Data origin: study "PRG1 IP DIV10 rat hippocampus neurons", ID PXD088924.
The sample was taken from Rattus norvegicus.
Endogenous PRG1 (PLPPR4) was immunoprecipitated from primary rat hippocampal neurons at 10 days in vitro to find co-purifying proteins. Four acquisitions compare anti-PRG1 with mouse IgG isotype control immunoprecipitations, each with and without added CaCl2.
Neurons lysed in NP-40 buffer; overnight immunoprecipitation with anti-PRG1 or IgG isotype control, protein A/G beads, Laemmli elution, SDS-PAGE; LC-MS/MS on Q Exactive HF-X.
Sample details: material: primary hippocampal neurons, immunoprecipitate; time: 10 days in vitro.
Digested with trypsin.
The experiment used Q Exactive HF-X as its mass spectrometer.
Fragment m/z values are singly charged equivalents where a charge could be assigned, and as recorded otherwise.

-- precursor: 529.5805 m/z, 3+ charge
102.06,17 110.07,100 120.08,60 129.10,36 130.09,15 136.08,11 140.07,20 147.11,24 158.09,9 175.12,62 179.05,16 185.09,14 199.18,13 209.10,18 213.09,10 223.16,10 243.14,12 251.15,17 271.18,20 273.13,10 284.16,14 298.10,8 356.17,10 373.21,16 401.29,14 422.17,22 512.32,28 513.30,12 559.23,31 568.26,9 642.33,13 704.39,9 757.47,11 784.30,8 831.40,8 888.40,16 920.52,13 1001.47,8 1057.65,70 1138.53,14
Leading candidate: ETFAHLSELHC(cam)DK
Confidence: high
Other candidates: none found
Mods: carbamidomethylation on C11
Elemental formula: C68H103N19O23S
Precursor error: +0.1 ppm
Bond coverage: 6 of 12
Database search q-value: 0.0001
Measured neutral mass: 1585.720 Da
Residues the ladder does not order: E1-A4, S7-L9, C11-D12
Fragment annotation: 110.07 [H immonium], 120.08 [F immonium], 129.10 [y1-18], 559.23 [y4], 147.11 [y1], 422.17 [y3], 102.06 [a1], 888.40 [y7], 130.09 [y1-17], 1138.53 [y9], 213.09 [b2-18], 356.17 [int(FAH)], 568.26 [b5-18], 1001.47 [y8]